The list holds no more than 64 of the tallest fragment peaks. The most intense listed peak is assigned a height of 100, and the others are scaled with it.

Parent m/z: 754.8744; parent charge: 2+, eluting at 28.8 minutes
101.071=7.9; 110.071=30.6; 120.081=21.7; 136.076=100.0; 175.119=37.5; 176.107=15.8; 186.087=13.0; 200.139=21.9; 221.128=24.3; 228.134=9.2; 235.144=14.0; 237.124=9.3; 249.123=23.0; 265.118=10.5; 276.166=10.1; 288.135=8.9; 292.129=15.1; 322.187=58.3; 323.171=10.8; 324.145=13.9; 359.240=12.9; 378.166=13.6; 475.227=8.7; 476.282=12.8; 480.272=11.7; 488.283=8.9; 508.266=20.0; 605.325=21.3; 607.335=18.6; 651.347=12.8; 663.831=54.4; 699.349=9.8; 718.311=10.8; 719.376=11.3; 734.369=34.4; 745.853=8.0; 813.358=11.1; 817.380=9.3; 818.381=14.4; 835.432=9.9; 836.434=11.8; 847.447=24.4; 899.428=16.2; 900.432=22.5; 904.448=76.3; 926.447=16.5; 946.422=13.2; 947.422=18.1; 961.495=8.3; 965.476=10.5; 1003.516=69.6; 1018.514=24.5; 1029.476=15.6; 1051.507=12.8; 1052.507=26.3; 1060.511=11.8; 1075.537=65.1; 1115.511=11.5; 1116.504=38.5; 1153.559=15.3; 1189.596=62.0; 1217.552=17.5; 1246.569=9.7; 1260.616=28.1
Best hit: FTGQGGNLEETVTR
Estimated confidence: probable
Mods: none; Elemental formula: C63H101N19O24; Neutral mass: 1507.734 Da
Ion assignments:
| m/z | ion |
|---|---|
| 175.119 | y1+ |
| 276.166 | y2+ |
| 476.282 | y4+ |
| 605.325 | y5+ |
| 734.369 | y6+ |
| 847.447 | y7+ |
| 961.495 | y8+ |
| 1018.514 | y9+ |
| 1075.537 | y10+ |
| 1260.616 | y12+ |
| 249.123 | b2+ |
| 288.135 | b3-H2O+ |
| 1116.504 | b11-H2O+ |
| 221.128 | a2+ |
| 101.071 | imm(Q) |
| 120.081 | imm(F) |

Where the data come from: The proteins had been digested by trypsin. Instrument and fragmentation method: Orbitrap Exploris 480, HCD.